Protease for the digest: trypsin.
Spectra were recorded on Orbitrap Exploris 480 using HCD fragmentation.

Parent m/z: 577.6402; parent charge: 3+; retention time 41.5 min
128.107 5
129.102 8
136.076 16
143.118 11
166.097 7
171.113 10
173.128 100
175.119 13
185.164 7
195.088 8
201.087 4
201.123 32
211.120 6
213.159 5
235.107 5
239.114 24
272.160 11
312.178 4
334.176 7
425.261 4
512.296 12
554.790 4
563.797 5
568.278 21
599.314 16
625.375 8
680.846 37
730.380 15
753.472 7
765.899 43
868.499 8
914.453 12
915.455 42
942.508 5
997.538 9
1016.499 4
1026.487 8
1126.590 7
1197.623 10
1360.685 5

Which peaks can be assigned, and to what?
136.076	imm. Y
143.118	int(VA-CO)
171.113	int(VA)
173.128	a2
175.119	y1
201.087	int(AE)
201.123	b2
235.107	int(YA)
272.160	b3
312.178	y2
334.176	int(AVY)
425.261	y3
512.296	y4
554.790	y9-H2O^2+
563.797	y9^2+
599.314	y10^2+
625.375	y5
680.846	y11^2+
730.380	y12^2+
753.472	y6
765.899	y13^2+
868.499	y7
997.538	y8
1126.590	y9
1197.623	y10
1360.685	y11

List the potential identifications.
1. TVAVYAEEDKLSLHR (secure)

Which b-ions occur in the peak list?
b2 and b3.